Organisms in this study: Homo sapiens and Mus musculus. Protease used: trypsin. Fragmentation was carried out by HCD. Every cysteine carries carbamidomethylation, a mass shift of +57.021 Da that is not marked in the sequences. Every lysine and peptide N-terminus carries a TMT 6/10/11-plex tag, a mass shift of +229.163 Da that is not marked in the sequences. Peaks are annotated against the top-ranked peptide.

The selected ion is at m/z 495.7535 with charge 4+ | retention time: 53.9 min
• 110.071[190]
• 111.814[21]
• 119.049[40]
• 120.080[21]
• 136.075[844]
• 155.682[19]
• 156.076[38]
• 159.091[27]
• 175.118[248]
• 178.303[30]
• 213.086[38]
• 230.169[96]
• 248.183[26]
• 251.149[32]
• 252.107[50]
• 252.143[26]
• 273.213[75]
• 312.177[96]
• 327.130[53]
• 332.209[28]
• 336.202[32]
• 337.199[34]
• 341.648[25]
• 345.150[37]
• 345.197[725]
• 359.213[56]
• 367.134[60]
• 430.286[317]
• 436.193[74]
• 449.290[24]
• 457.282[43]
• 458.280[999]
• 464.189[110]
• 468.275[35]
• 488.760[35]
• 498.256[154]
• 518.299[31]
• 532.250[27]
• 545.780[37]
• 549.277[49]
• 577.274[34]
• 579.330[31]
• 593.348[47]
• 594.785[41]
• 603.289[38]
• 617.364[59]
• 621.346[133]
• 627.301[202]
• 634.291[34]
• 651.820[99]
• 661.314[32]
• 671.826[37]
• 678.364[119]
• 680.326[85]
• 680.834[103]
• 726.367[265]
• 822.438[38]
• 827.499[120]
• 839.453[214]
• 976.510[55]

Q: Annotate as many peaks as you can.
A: 175.118 is y1 +R, 312.177 is y2 +H, 498.256 is y3 +W, 627.301 is y4 +E, 726.367 is y5 +V, 839.453 is y6 +L, 976.510 is y7 +H, 488.760 is y7^2+, 545.780 is y8^2+ +N, 603.289 is y9^2+ +D, 651.820 is y10^2+ +P, 680.326 is y11^2+ +G, 345.197 is b1 +D, 458.280 is b2 +L, 621.346 is b3 +Y, 678.364 is b4 +G, 594.785 is y9-NH3^2+, 430.286 is a2, 593.348 is a3, 213.086 is int(PD), 251.149 is int(HL), 252.107 is int(NH), 327.130 is int(PDN), 367.134 is int(DNH), 464.189 is int(PDNH), 577.274 is int(PDNHL), 110.071 is imm. H, 136.075 is imm. Y, 159.091 is imm. W, 230.169 is tag ion, 680.834 is y11^2+ 13C

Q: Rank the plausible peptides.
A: DLYGPDNHLVEWHR (99%)